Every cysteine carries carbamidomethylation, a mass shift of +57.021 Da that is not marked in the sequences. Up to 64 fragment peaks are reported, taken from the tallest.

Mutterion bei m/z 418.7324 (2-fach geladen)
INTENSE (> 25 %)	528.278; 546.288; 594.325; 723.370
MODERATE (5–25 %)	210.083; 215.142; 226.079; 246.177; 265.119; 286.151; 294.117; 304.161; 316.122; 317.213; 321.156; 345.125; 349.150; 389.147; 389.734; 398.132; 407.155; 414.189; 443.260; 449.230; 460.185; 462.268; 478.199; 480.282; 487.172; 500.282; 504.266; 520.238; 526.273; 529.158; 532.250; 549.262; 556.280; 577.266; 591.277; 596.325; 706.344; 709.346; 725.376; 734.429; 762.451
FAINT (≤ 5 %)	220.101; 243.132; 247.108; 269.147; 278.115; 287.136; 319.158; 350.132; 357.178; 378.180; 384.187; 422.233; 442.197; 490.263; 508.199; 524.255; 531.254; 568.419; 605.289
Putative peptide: LENYAVK
ID confidence: 0.99
Formula: C38H61N9O12; Theoretical neutral mass: 835.4440 Da; Precursor mass error: +7.5 ppm; Protein: DUF4861 domain-containing protein (BKM63_20230, A0A1J7BNK6); Species: Flavobacterium johnsoniae; Residues whose order the peaks leave open: V6-K7
Interpreted peaks:
246.18 y(2)
317.21 y(3)
480.28 y(4)
594.33 y(5)
723.37 y(6)
243.13 b(2)
357.18 b(3)
520.24 b(4)
591.28 b(5)
462.27 y(4)-H2O
706.34 y(6)-NH3
215.14 a(2)
349.15 int NYA
389.15 int ENY-H2O
407.16 int ENY

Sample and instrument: organism=Flavobacterium johnsoniae. Digestion protease: trypsin. The measurements were made on timsTOF Pro.